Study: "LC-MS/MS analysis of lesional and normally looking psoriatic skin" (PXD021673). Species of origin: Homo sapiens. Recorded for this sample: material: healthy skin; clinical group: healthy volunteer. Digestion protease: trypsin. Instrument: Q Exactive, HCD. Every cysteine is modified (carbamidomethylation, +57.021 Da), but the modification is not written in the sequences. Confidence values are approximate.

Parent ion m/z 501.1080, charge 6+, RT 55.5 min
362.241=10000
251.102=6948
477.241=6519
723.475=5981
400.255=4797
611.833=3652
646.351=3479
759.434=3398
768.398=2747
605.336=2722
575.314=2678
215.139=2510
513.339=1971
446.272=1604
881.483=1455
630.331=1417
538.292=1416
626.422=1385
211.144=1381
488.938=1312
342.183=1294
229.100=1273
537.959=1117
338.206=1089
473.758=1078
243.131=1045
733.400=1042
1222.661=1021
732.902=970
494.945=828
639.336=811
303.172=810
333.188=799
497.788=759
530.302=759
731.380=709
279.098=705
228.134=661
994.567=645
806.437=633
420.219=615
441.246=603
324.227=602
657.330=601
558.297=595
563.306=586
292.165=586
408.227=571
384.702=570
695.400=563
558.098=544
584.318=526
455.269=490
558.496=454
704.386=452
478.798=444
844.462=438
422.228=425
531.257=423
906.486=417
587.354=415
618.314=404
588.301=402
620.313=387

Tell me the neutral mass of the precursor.
3000.604 Da, the result of (m/z minus 1.00728) times 6.

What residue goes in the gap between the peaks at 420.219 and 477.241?
The separation is 57.022, consistent with glycine (G) at residue mass 57.021.

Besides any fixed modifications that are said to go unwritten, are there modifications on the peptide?
Nope.

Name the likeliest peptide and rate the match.
VVQGKEPAHLMSLFGGKPMIIYKGGTSR
Confidence: 99%

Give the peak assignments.
y6²⁺ at 303.172; internal PMI at 342.183; y7²⁺ at 384.702; y11³⁺ at 408.227; y4 at 420.219; y8²⁺ at 441.246; internal PMII at 455.269; b9²⁺ at 473.758; y5 at 477.241; y14³⁺ at 488.938; y9²⁺ at 497.788; b10²⁺ at 530.302; y15³⁺ at 537.959; y15³⁺ isotope at 538.292; y10²⁺ at 563.306; y6 at 605.336; y11²⁺ at 611.833; b12-H2O²⁺ at 630.331; b12²⁺ at 639.336; y13²⁺ at 704.386; y14²⁺ at 732.902; y14²⁺ isotope at 733.400; y7 at 768.398; y15²⁺ at 806.437; y8 at 881.483; y17²⁺ at 906.486; y9 at 994.567; y11 at 1222.661
Probable second peptide in the scan: DYPLIPVGK [z=2] - b2 at 279.098; y4 at 400.255; y5 at 513.339; y6 at 626.422; y7 at 723.475